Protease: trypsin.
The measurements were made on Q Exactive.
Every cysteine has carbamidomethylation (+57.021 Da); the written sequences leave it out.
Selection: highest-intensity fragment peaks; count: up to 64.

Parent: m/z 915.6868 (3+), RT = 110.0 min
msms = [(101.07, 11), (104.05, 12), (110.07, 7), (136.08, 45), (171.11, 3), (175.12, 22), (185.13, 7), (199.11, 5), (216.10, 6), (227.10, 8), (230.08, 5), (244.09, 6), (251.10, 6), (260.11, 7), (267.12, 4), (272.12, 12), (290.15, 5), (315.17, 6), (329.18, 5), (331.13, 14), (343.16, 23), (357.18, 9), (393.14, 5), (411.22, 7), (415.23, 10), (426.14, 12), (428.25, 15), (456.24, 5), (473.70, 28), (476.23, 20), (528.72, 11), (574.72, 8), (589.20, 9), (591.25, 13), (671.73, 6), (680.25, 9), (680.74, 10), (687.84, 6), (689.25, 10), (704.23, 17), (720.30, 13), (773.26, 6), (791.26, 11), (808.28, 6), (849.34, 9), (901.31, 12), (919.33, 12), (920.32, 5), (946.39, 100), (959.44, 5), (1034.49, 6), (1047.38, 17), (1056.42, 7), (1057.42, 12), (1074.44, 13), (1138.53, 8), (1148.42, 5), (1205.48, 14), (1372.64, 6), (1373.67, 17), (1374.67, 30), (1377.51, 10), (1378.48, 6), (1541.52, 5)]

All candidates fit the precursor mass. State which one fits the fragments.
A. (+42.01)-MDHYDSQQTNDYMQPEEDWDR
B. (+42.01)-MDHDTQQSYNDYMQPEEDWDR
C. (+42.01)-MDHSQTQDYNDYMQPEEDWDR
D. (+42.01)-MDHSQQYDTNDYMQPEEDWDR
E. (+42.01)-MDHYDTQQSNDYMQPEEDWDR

(A)

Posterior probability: 99%
Explained peaks: 946.39 y7 | 136.08 imm(Y) | 473.70 y7++ | 175.12 y1 | 476.23 y3 | 704.23 b5 | 1047.38 b8 | 331.13 int. DSQ | 1205.48 y9 | 1074.44 y8 | 720.30 y5 | 591.25 y4 | 901.31 b7-H2O | 104.05 imm(M) | 919.33 b7 | 1057.42 y8-NH3 | 426.14 b3 | 528.72 y8-H2O++ | 791.26 b6 | 101.07 imm(Q) | 1377.51 b11 | 680.74 b11-NH3++ | 689.25 b11++ | 849.34 y6 | 589.20 b4 | 680.25 b11-H2O++ | 227.10 int. PE | 574.72 b9++ | 1056.42 y8-H2O | 110.07 imm(H) | 260.11 int. MQ | 773.26 b6-H2O | 216.10 int. SQ | 199.11 int. PE-CO | 393.14 int. NDY | 1148.42 b9 | 290.15 y2 | 230.08 int. ND